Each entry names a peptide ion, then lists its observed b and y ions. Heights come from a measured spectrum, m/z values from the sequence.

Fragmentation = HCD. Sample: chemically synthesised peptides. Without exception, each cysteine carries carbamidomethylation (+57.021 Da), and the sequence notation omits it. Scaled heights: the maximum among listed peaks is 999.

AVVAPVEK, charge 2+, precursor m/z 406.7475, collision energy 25
BEGIN PEAKS
147.113(34) (y1)
171.113(440) (b2)
236.642(38) (y4(2+))
270.181(67) (b3)
276.155(40) (y2)
321.695(56) (y6(2+))
341.218(11) (b4)
371.229(25) (y7(2+))
375.224(11) (y3)
472.277(360) (y4)
543.314(305) (y5)
642.382(999) (y6)
741.451(15) (y7)
END PEAKS

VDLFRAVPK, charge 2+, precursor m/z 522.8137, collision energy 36
BEGIN PEAKS
147.113(244) (y1)
215.103(149) (b2)
244.166(999) (y2)
316.182(27) (b5(2+))
328.187(31) (b3)
343.234(10) (y3)
351.700(29) (b6(2+))
415.766(137) (y7(2+))
473.279(44) (y8(2+))
570.372(51) (y5)
631.356(194) (b5)
702.393(710) (b6)
717.441(205) (y6)
801.462(814) (b7)
830.525(252) (y7)
945.552(443) (y8)
END PEAKS

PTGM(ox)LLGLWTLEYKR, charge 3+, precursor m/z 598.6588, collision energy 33
BEGIN PEAKS
175.119(330) (y1)
199.108(259) (b2)
256.129(45) (b3)
303.214(101) (y2)
354.706(107) (y5(2+))
403.165(195) (b4)
405.229(138) (y6(2+))
466.277(320) (y3)
498.269(192) (y7(2+))
516.249(275) (b5)
583.322(180) (y9(2+))
595.320(641) (y4)
629.333(169) (b6)
639.864(72) (y10(2+))
686.354(333) (b7)
696.406(75) (y11(2+))
708.404(711) (y5)
798.434(68) (y13(2+))
799.438(401) (b8)
809.452(999) (y6)
848.958(97) (y14(2+))
995.531(464) (y7)
1165.636(331) (y9)
END PEAKS

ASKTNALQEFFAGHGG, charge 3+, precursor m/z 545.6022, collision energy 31
BEGIN PEAKS
133.061(18) (y2)
159.076(73) (b2)
270.120(389) (y3)
273.127(105) (y6(2+))
287.171(21) (b3)
327.141(381) (y4)
343.695(70) (b7(2+))
346.661(82) (y7(2+))
398.178(639) (y5)
407.725(96) (b8(2+))
472.246(70) (b9(2+))
475.212(30) (y9(2+))
502.262(109) (b5)
545.247(844) (y6)
573.299(999) (b6)
686.383(362) (b7)
692.315(553) (y7)
738.865(42) (y14(2+))
782.381(23) (y15(2+))
814.442(141) (b8)
821.358(561) (y8)
943.484(160) (b9)
949.416(163) (y9)
1090.553(25) (b10)
END PEAKS

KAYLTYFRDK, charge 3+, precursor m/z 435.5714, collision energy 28
BEGIN PEAKS
147.113(135) (y1)
200.139(60) (b2)
262.140(41) (y2)
283.158(105) (y4(2+))
289.171(13) (b5(2+))
363.203(175) (b3)
364.690(220) (y5(2+))
415.214(267) (y6(2+))
418.241(182) (y3)
471.756(315) (y7(2+))
476.287(314) (b4)
522.287(17) (b8(2+))
553.287(453) (y8(2+))
565.309(967) (y4)
577.334(198) (b5)
579.801(235) (b9(2+))
588.806(999) (y9(2+))
728.373(745) (y5)
740.398(38) (b6)
829.420(716) (y6)
942.504(242) (y7)
END PEAKS

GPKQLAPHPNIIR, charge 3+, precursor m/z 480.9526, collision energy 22
BEGIN PEAKS
155.081(116) (b2)
175.119(56) (y1)
283.176(144) (b3)
288.203(17) (y2)
298.182(35) (b6(2+))
306.695(434) (y5(2+))
346.708(56) (b7(2+))
375.224(51) (y6(2+))
411.235(95) (b4)
415.238(702) (b8(2+))
423.751(348) (y7(2+))
459.269(190) (y8(2+))
515.330(49) (y4)
515.811(302) (y9(2+))
520.785(15) (b10(2+))
524.319(81) (b5)
577.327(76) (b11(2+))
579.841(402) (y10(2+))
595.356(215) (b6)
612.383(999) (y5)
633.870(66) (b12(2+))
643.888(263) (y11(2+))
692.409(71) (b7)
692.415(71) (y12(2+))
749.442(34) (y6)
829.468(161) (b8)
846.494(106) (y7)
917.532(14) (y8)
END PEAKS

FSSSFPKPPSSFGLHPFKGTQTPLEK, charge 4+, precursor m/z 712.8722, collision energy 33
BEGIN PEAKS
147.113(239) (y1)
235.108(609) (b2)
276.155(156) (y2)
322.140(50) (b3)
389.239(34) (y3)
409.172(65) (b4)
461.586(47) (y12(3+))
486.292(582) (y4)
501.285(98) (y9(2+))
518.288(22) (y14(3+))
556.240(36) (b5)
567.310(17) (y15(3+))
574.819(23) (y10(2+))
587.340(100) (y5)
623.346(464) (y11(2+))
657.683(110) (y18(3+))
659.340(43) (b18(3+))
690.034(999) (y19(3+))
691.875(141) (y12(2+))
732.732(80) (y20(3+))
765.083(114) (y21(3+))
776.928(51) (y14(2+))
802.399(49) (b15(2+))
814.106(69) (y22(3+))
816.446(37) (y7)
843.116(57) (y23(3+))
850.462(53) (y15(2+))
872.127(286) (y24(3+))
873.468(236) (y8)
893.978(55) (y16(2+))
901.138(228) (y25(3+))
901.459(401) (b25(3+))
937.494(67) (y17(2+))
986.020(259) (y18(2+))
1001.563(107) (y9)
1034.547(902) (y19(2+))
1098.594(67) (y20(2+))
1147.121(114) (y21(2+))
1148.631(94) (y10)
1245.684(368) (y11)
1382.743(29) (y12)
1466.731(25) (b14)
END PEAKS

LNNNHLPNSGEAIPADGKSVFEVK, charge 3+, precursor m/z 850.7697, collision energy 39
BEGIN PEAKS
147.113(419) (y1)
228.134(128) (b2)
246.181(410) (y2)
375.224(51) (y3)
447.258(53) (y8(2+))
456.220(103) (b4)
522.292(262) (y4)
540.290(82) (y10(2+))
588.817(148) (y11(2+))
593.279(779) (b5)
621.361(93) (y5)
706.363(999) (b6)
708.393(283) (y6)
803.416(132) (b7)
893.509(173) (y8)
917.459(115) (b8)
1008.536(108) (y9)
1061.512(133) (b10)
1079.573(110) (y10)
1176.626(412) (y11)
1190.555(120) (b11)
1261.592(118) (b12)
END PEAKS

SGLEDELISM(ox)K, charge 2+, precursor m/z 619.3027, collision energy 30
BEGIN PEAKS
145.061(130) (b2)
147.113(251) (y1)
258.145(530) (b3)
294.148(164) (y2)
381.180(999) (y3)
387.187(209) (b4)
494.264(399) (y4)
502.214(105) (b5)
547.276(133) (y9(2+))
607.348(233) (y5)
736.391(170) (y6)
744.341(151) (b7)
851.418(658) (y7)
980.461(512) (y8)
END PEAKS